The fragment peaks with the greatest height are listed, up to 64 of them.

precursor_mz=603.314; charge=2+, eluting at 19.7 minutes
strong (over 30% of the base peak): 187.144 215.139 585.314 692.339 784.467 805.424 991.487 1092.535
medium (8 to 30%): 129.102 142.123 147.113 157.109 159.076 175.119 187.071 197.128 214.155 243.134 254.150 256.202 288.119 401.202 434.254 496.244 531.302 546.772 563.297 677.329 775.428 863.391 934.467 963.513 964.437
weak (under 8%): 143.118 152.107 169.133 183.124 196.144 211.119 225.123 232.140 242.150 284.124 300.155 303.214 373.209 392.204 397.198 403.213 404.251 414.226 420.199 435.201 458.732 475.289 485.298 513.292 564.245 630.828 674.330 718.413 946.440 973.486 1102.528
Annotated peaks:
ion	m/z
y1+ +K	147.11
y2+ +R	303.21
y3+ +M	434.25
y4+ +E	563.30
y5+ +E	692.34
y6+ +L	805.42
y6++	403.21
y7+ +E	934.47
y8+ +G	991.49
y8++	496.24
y9+ +T	1092.54
y9++	546.77
b2+ +IT	215.14
b4+ +GE	401.20
y1-H2O+	129.10
y5-H2O+	674.33
y7-H2O++	458.73
b2-H2O+	197.13
b3-H2O+	254.15
a2+	187.14
a4+	373.21
TG internal	159.08
GE internal	187.07
EL-H2O internal	225.12
EL internal	243.13
TGE internal	288.12
GEL internal	300.16
Best candidate: ITGELEEMRK (99%)
PTMs: none | Chemical formula: C50H88N14O18S | Theoretical neutral mass: 1204.6122 Da | Backbone bonds with an ion: 9 of 9 | From protein: Nesprin-3 (SYNE3, Q6ZMZ3) | Organism: Homo sapiens | Neutral mass: 1204.613 Da

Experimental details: The biological material was derived from Homo sapiens. The sample: clinical group: histologically normal; time: adult; material: monocytes; extract: basic reversed-phase peptide fractionation; method: basic reversed-phase fractionation, LTQ Orbitrap Elite; fraction: 20. For digestion, trypsin was used. The data were collected using HCD fragmentation.